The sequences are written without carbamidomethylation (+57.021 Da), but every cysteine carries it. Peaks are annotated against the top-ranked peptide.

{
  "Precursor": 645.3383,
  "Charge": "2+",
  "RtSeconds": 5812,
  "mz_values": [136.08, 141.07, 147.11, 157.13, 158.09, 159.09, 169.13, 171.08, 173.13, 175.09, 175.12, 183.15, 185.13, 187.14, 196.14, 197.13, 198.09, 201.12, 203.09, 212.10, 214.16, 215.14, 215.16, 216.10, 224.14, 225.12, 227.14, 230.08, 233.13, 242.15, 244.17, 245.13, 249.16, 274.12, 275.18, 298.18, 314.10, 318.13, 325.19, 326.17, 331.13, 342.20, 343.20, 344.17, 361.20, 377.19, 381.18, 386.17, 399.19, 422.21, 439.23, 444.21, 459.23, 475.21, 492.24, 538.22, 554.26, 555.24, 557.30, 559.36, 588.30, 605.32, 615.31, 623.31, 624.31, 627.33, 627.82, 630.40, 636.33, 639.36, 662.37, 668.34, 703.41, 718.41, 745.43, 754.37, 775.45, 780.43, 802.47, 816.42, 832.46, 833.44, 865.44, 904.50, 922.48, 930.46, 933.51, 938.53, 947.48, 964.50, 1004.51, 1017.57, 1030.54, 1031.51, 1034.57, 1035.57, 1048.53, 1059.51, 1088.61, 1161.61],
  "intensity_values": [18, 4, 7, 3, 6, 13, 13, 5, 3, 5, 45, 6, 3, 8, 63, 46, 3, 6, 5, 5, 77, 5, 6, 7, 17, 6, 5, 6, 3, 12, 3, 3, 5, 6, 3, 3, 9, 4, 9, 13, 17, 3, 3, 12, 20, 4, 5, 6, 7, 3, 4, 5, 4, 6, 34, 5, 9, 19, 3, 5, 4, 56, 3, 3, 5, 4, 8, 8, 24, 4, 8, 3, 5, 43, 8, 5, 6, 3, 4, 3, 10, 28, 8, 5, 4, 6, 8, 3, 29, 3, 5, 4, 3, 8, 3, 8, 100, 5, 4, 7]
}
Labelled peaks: y8 1048.53, a2 214.16, y4 605.32, internal-IT-H2O 197.13, y1 175.12, y5 718.41, y3 492.24, y7 947.48, y6 833.44, precursor-H2O++ 636.33, y2 361.20, b5-NH3 555.24, internal-TND 331.13, b2-H2O 224.14, Imm-W 159.09, b3-NH3 326.17, b2 242.15, y2-NH3 344.17, b5-H2O 554.26, b3-H2O 325.19, internal-IT-CO 187.14, internal-TN 216.10, y9 1161.61, b2-NH3 225.12, y7-NH3 930.46, y1-NH3 158.09, y3-NH3 475.21, internal-ND 230.08, internal-IT 215.14, internal-ITND 444.21, y4-NH3 588.30, b4-H2O 439.23, internal-TN-H2O 198.09, b7-H2O 780.43, internal-DIL 342.20, internal-LM 245.13
First choice: QITNDILMWR
Conf.: high, 99%
Calculated monoisotopic mass: 1288.6598 Da
Bonds covered: 9 of 9
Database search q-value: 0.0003
Observed mass: 1288.662 Da
Order not shown by the fragments: none

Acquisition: Sample from Bombyx mori. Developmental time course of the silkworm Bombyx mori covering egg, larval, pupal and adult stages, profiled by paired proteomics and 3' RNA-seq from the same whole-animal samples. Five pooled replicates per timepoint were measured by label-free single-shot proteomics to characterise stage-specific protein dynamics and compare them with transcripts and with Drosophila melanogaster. The sample: material: whole animal; time: pupa, day 3 post-pupation; stage: pupa. enzyme=trypsin. Acquired on Orbitrap Exploris 480 with HCD.